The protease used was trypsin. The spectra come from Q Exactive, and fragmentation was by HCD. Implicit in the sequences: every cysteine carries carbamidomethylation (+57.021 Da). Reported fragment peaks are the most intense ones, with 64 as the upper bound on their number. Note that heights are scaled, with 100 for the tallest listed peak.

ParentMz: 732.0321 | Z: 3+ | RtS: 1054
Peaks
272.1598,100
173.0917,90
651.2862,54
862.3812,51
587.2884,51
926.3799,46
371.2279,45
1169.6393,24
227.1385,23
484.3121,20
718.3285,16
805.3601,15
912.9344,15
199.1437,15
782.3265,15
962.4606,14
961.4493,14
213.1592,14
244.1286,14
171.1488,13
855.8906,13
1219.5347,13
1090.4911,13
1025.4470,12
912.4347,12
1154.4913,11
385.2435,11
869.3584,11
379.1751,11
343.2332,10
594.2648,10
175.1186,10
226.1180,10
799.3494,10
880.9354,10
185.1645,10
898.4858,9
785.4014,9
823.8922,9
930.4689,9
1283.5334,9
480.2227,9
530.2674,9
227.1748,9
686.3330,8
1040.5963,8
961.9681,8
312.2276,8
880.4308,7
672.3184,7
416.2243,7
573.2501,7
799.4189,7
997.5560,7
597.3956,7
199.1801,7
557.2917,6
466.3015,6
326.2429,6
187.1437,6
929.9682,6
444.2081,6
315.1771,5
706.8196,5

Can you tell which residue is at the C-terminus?
Residue: arginine (R).

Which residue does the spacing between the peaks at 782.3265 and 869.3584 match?
The separation is 87.0319, consistent with serine (S) at residue mass 87.0320.

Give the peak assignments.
[(272.16, "b(3)"), (173.09, "b(2)"), (651.29, "y(6)"), (862.38, "y(9)-CH4SO"), (587.29, "y(6)-CH4SO"), (926.38, "y(9)"), (371.23, "b(4)"), (1169.64, "b(11)"), (484.31, "b(5)"), (718.33, "y(7)-CH4SO"), (805.36, "y(8)-CH4SO"), (912.93, "y(17)++ isotope"), (199.14, "int(VV)"), (782.33, "y(7)"), (962.46, "y(10)-CH4SO isotope"), (961.45, "y(10)-CH4SO"), (213.16, "int(VI)"), (244.13, "int(DK)"), (171.15, "int(VV-CO)"), (855.89, "y(16)++"), (1219.53, "y(12)-CH4SO"), (1090.49, "y(11)-CH4SO"), (1025.45, "y(10)"), (912.43, "y(17)++"), (1154.49, "y(11)"), (869.36, "y(8)"), (379.18, "y(3)"), (343.23, "a(4)"), (594.26, "y(5)"), (175.12, "y(1)"), (799.35, "y(15)++"), (880.94, "y(17)-CH4SO++ isotope"), (185.16, "int(VI-CO)"), (823.89, "y(16)-CH4SO++"), (930.47, "y(18)-CH4SO++ isotope"), (1283.53, "y(12)"), (480.22, "y(4)"), (530.27, "y(5)-CH4SO"), (227.17, "int(IL)"), (1040.60, "b(10)"), (961.97, "y(18)++"), (312.23, "int(VVI)"), (880.43, "y(17)-CH4SO++"), (416.22, "y(4)-CH4SO"), (597.40, "b(6)"), (199.18, "int(IL-CO)"), (466.30, "b(5)-H2O"), (326.24, "int(VIL)"), (929.97, "y(18)-CH4SO++"), (444.21, "int(ADKE)"), (315.18, "y(3)-CH4SO")]

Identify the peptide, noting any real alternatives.
1. TAVVILADKEEVGSMGNTGM[Oxidation]R 0.99